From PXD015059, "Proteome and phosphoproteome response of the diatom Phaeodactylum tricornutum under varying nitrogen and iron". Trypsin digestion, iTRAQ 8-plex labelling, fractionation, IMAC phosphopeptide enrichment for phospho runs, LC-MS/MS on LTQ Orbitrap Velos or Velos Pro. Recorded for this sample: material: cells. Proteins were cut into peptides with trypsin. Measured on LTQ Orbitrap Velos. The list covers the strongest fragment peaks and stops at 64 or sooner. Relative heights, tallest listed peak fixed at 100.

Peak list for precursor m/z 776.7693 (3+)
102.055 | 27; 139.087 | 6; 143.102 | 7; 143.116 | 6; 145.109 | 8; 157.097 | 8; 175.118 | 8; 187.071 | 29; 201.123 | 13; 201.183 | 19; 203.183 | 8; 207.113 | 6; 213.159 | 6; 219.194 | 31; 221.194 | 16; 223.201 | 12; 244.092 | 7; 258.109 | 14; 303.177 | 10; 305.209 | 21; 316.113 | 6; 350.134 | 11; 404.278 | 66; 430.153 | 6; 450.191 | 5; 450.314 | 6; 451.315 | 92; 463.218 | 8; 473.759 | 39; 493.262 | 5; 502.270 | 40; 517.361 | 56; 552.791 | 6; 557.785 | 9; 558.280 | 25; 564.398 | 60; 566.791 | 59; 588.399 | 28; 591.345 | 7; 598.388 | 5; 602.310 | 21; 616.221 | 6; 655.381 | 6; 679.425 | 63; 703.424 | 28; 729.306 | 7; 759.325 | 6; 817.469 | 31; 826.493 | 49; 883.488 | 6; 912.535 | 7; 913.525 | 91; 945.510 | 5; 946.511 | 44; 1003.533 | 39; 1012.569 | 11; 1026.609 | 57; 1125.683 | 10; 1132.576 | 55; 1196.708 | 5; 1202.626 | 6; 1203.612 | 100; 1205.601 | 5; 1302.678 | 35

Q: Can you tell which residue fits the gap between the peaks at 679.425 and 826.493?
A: The observed gap, 147.068, agrees with the residue mass of phenylalanine (F), 147.068.

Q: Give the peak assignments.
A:
* 451.32 = y1
* 564.40 = y2
* 679.43 = y3
* 826.49 = y4
* 913.53 = y5
* 1026.61 = y6
* 1125.68 = y7
* 1196.71 = y8
* 404.28 = b1
* 517.36 = b2
* 588.40 = b3
* 703.42 = b4
* 817.47 = b5
* 946.51 = b6
* 1003.53 = b7
* 1132.58 = b8
* 1203.61 = b9
* 1302.68 = b10
* 187.07 = int. AD
* 201.12 = int. LS
* 213.16 = int. VL
* 244.09 = int. NE
* 258.11 = int. GEA
* 316.11 = int. EGE
* 350.13 = int. SFD
* 430.15 = int. ADNE
* 463.22 = int. LSFD
* 102.06 = imm(E)
* 305.21 = cleaved tag

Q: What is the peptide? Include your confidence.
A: [iTRAQ8plex]-VIADNEGEAVLSFDIK[iTRAQ8plex] [almost certain]

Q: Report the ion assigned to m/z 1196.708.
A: m/z 1196.708, ion y8, the last 8 residues (AVLSFDIK), charge 1+.

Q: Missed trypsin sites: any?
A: It has none.